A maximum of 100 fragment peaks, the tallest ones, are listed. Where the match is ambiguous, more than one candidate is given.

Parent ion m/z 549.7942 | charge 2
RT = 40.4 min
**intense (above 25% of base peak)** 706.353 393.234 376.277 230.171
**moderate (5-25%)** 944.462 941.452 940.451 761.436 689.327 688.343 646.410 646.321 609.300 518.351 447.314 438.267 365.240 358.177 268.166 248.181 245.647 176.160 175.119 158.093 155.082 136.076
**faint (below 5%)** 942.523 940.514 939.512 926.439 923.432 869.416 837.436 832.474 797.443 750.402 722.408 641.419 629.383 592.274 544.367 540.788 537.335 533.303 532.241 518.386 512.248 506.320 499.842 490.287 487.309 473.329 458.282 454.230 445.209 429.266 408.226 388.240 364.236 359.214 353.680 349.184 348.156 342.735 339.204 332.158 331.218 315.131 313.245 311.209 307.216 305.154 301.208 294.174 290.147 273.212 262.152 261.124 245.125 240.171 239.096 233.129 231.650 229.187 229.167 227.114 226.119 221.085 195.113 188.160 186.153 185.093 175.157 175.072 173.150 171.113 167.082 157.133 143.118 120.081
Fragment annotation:
m/z 230.171: intact tag
m/z 393.234: b1
m/z 706.353: y6
m/z 175.119: y1
m/z 365.240: a1
m/z 689.327: y6-NH3
m/z 609.300: y5
m/z 158.093: y1-NH3
m/z 136.076: Imm-Y
m/z 358.177: int. PPY
m/z 688.343: y6-H2O
m/z 750.402: b4
m/z 445.209: int. PPYS
m/z 245.125: y2-NH3
m/z 490.287: b2
m/z 592.274: y5-NH3
m/z 532.241: int. PPYSS
m/z 722.408: a4
m/z 540.788: precursor-H2O^2
m/z 262.152: y2
m/z 332.158: y3-NH3
m/z 349.184: y3
m/z 837.436: b5
m/z 512.248: y4
m/z 305.154: y5^2
m/z 353.680: y6^2
m/z 348.156: int. PYS
Call: [+229.1629]-YPPYSSR, probability 99%
Modified residues: a TMT 6/10/11-plex tag on the N-terminus; Molecular formula: C48[13C]4H76N11[15N]O14; Theoretical neutral mass: 1097.5708 Da; Precursor error: +2.7 ppm; Explained intensity: 51%; Bond coverage: 6 of 6; Protein: Aldehyde dehydrogenase family 3 member B1 (Aldh3b1, Q80VQ0)

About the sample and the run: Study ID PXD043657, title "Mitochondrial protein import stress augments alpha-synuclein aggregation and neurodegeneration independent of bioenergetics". The biological source of the sample is Mus musculus. Recorded for this sample: material: spinal cord, Triton X-100 insoluble fraction; extract: 0.5% Triton X-100 insoluble fraction. Cleaved with trypsin. Acquisition was done on Orbitrap Fusion Lumos.